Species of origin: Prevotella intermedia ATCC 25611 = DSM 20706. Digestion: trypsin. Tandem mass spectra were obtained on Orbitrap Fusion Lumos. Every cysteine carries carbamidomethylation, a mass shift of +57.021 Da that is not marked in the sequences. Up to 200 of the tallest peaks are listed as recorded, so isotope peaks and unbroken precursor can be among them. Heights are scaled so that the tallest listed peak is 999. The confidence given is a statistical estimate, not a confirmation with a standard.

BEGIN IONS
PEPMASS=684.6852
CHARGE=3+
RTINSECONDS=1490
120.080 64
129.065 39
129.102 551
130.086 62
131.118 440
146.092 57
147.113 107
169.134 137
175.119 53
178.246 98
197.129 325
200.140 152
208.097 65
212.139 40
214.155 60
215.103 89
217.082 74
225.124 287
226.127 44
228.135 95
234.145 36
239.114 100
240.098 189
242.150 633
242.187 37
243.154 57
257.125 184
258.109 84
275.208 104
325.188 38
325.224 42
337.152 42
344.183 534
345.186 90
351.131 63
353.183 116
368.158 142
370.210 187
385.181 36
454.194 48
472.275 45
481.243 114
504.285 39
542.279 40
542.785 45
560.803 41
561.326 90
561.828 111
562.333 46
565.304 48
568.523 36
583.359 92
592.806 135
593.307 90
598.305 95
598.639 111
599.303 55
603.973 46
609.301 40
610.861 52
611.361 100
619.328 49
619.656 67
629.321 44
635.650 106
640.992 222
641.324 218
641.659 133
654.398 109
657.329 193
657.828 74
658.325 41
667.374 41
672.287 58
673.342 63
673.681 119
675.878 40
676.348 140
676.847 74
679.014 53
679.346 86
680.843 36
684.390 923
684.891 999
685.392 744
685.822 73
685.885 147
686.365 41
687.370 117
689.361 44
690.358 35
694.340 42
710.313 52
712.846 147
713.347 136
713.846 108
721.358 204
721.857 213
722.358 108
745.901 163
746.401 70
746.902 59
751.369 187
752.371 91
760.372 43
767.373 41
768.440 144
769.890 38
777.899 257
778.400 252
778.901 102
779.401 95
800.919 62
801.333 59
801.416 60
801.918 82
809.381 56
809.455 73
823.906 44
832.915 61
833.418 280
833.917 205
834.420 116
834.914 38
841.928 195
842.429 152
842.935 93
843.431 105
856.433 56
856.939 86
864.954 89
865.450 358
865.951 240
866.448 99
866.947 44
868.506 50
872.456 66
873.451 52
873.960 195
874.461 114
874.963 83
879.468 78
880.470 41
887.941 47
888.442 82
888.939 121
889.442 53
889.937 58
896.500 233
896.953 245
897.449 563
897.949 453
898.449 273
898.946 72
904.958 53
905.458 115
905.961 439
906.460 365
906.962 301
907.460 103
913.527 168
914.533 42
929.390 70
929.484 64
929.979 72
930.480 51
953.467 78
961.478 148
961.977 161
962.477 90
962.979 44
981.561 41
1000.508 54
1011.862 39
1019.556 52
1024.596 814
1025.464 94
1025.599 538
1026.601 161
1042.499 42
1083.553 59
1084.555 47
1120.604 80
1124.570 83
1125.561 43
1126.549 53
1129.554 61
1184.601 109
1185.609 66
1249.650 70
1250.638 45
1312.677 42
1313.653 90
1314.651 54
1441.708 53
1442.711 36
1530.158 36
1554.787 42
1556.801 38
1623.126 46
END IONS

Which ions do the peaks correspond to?
120.08 (immonium F); 129.10 (y1-H2O); 130.09 (y1-NH3); 147.11 (y1); 214.16 (a2); 225.12 (b2-NH3); 226.13 (b2-NH3 13C); 242.15 (b2); 243.15 (b2 13C); 275.21 (y2); 353.18 (b3-NH3); 370.21 (b3); 481.24 (b4-NH3); 542.28 (y9++); 542.79 (y9++ 13C); 560.80 (y10-CH4SO++); 565.30 (y4); 583.36 (a5); 592.81 (y10++); 593.31 (y10++ 13C); 611.36 (b5); 657.33 (y11++); 657.83 (y11++ 13C); 658.33 (y11++ 13C2); 679.01 (parent-NH3+++); 679.35 (parent-NH3+++ 13C); 687.37 (y6-CH4SO); 689.36 (y12-CH4SO++); 694.34 (y5); 712.85 (y12-NH3++); 713.35 (y12-NH3++ 13C); 713.85 (y12-NH3++ 13C2); 721.36 (y12++); 721.86 (y12++ 13C); 722.36 (y12++ 13C2); 745.90 (y13-CH4SO++); 746.40 (y13-CH4SO++ 13C); 746.90 (y13-CH4SO++ 13C2); 751.37 (y6); 752.37 (y6 13C); 777.90 (y13++); 778.40 (y13++ 13C); 778.90 (y13++ 13C2); 779.40 (y13++ 13C3); 832.92 (y14-H2O++); 833.42 (y14-NH3++); 833.92 (y14-NH3++ 13C); 834.42 (y14-NH3++ 13C2); 841.93 (y14++); 842.43 (y14++ 13C); 842.94 (y14++ 13C2); 843.43 (y14++ 13C3); 873.96 (y15-CH4SO++); 874.46 (y15-CH4SO++ 13C); 874.96 (y15-CH4SO++ 13C2); 879.47 (y7); 880.47 (y7 13C); 896.95 (y15-H2O++); 897.45 (y15-NH3++); 897.95 (y15-NH3++ 13C); 898.45 (y15-NH3++ 13C2); 898.95 (y15-NH3++ 13C3); 905.96 (y15++); 906.46 (y15++ 13C); 906.96 (y15++ 13C2); 907.46 (y15++ 13C3); 953.47 (b16++); 961.48 (y16-NH3++); 961.98 (y16-NH3++ 13C); 962.48 (y16-NH3++ 13C2); 962.98 (y16-NH3++ 13C3); 1019.56 (y9-CH4SO); 1083.55 (y9); 1084.56 (y9 13C); 1120.60 (y10-CH4SO); 1184.60 (y10); 1185.61 (y10 13C); 1249.65 (y11-CH4SO); 1313.65 (y11); 1314.65 (y11 13C); 1441.71 (y12); 1442.71 (y12 13C); 1554.79 (y13)

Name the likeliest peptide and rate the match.
LQQQLQETGFKGEE[Methyl]M[Oxidation]KK - 85%

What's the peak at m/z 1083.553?
m/z 1083.553, ion y9, the last 9 residues (GFKGEEMKK), charge 1+.

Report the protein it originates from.
Phosphonate ABC transporter phosphate-binding periplasmic component (CTI18_05415, A0A1P8JM30), residues 105 to 121 (not unique: other genes encoding it, 5).

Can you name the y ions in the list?
y1, y2, y4, y5, y6, y7, y9, y10, y11, y12, y13, y14 and y15.

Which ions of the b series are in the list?
b2, b3, b5 and b16.